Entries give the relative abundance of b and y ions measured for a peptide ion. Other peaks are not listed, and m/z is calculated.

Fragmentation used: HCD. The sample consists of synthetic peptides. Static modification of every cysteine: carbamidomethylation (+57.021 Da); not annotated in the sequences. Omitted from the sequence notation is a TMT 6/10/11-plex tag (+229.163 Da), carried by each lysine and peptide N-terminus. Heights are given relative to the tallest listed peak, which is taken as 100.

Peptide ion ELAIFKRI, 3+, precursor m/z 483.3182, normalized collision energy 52
#1 132.102|1 [y1]
#2 288.203|5 [y2]
#3 359.213|100 [b1]
#4 396.768|2 [y4 2+]
#5 472.297|69 [b2]
#6 488.829|3 [y6 2+]
#7 543.334|60 [b3]
#8 656.418|10 [b4]
#9 792.529|2 [y4]
#10 803.486|3 [b5]
#11 976.651|1 [y6]

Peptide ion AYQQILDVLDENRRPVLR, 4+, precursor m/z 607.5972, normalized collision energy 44
#1 175.119|38 [y1]
#2 288.203|5 [y2]
#3 301.207|51 [b1]
#4 304.195|3 [y7 3+]
#5 347.209|6 [y8 3+]
#6 387.271|2 [y3]
#7 398.767|4 [y6 2+]
#8 455.788|5 [y7 2+]
#9 456.269|7 [y11 3+]
#10 464.271|100 [b2]
#11 484.324|30 [y4]
#12 520.310|14 [y8 2+]
#13 532.306|2 [y13 3+]
#14 577.823|3 [y9 2+]
#15 592.329|87 [b3]
#16 634.365|4 [y10 2+]
#17 683.899|8 [y11 2+]
#18 720.388|71 [b4]
#19 741.413|3 [y12 2+]
#20 797.955|4 [y13 2+]
#21 833.472|10 [b5]
#22 1061.583|5 [b7]

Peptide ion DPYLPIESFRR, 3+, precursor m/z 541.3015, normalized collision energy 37
#1 175.119|42 [y1]
#2 283.164|31 [y4 2+]
#3 331.220|1 [y2]
#4 345.197|68 [b1]
#5 347.685|7 [y5 2+]
#6 404.227|1 [y6 2+]
#7 442.250|28 [b2]
#8 452.754|67 [y7 2+]
#9 478.288|3 [y3]
#10 509.296|10 [y8 2+]
#11 565.320|14 [y4]
#12 590.827|2 [y9 2+]
#13 605.313|100 [b3]
#14 639.354|97 [y10 2+]
#15 694.363|14 [y5]
#16 718.397|63 [b4]
#17 724.393|11 [b10 2+]
#18 807.447|6 [y6]
#19 904.500|18 [y7]
#20 928.534|2 [b6]
#21 1017.584|1 [y8]
#22 1057.577|2 [b7]

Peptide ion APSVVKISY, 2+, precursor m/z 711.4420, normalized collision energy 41
#1 182.081|1 [y1]
#2 269.113|2 [y2]
#3 301.207|100 [b1]
#4 398.260|5 [b2]
#5 485.292|20 [b3]
#6 520.847|38 [b6 2+]
#7 561.342|1 [y8 2+]
#8 577.389|12 [b7 2+]
#9 584.361|47 [b4]
#10 620.905|6 [b8 2+]
#11 683.429|32 [b5]
#12 739.455|35 [y4]
#13 838.524|20 [y5]
#14 937.592|6 [y6]
#15 1024.624|7 [y7]
#16 1121.677|39 [y8]

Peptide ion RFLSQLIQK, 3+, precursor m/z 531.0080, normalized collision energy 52
#1 193.639|47 [b1 2+]
#2 267.173|12 [b2 2+]
#3 323.716|12 [b3 2+]
#4 367.232|26 [b4 2+]
#5 376.276|100 [y1]
#6 386.271|42 [b1]
#7 431.261|45 [b5 2+]
#8 487.803|8 [b6 2+]
#9 504.334|86 [y2]
#10 533.340|12 [b2]
#11 617.418|29 [y3]
#12 646.424|6 [b3]
#13 730.502|4 [y4]
#14 733.456|44 [b4]
#15 861.514|34 [b5]
#16 974.598|5 [b6]

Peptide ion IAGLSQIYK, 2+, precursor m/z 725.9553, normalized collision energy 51
#1 343.254|97 [b1]
#2 376.276|33 [y1]
#3 414.291|72 [b2]
#4 471.313|100 [b3]
#5 539.339|23 [y2]
#6 584.397|37 [b4]
#7 652.423|6 [y3]
#8 671.429|24 [b5]
#9 799.488|7 [b6]
#10 867.514|2 [y5]

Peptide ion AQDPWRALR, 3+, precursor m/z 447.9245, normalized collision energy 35
#1 175.119|14 [y1]
#2 258.174|1 [y4 2+]
#3 288.203|1 [y2]
#4 301.207|8 [b1]
#5 351.214|2 [y5 2+]
#6 359.240|6 [y3]
#7 399.740|100 [y6 2+]
#8 429.266|10 [b2]
#9 492.267|2 [b6 2+]
#10 515.341|1 [y4]
#11 544.293|59 [b3]
#12 584.327|1 [b8 2+]
#13 701.421|1 [y5]

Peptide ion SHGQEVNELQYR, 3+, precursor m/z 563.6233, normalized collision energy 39
#1 175.119|15 [y1]
#2 227.634|30 [b2 2+]
#3 256.145|15 [b3 2+]
#4 317.202|14 [b1]
#5 320.174|100 [b4 2+]
#6 338.182|11 [y2]
#7 384.696|97 [b5 2+]
#8 434.230|10 [b6 2+]
#9 454.261|30 [b2]
#10 466.241|16 [y3]
#11 491.251|7 [b7 2+]
#12 511.283|34 [b3]
#13 555.773|4 [b8 2+]
#14 579.325|25 [y4]
#15 639.341|12 [b4]
#16 708.367|16 [y5]
#17 768.384|12 [b5]
#18 822.410|42 [y6]
#19 867.452|1 [b6]
#20 921.479|13 [y7]
#21 1050.521|7 [y8]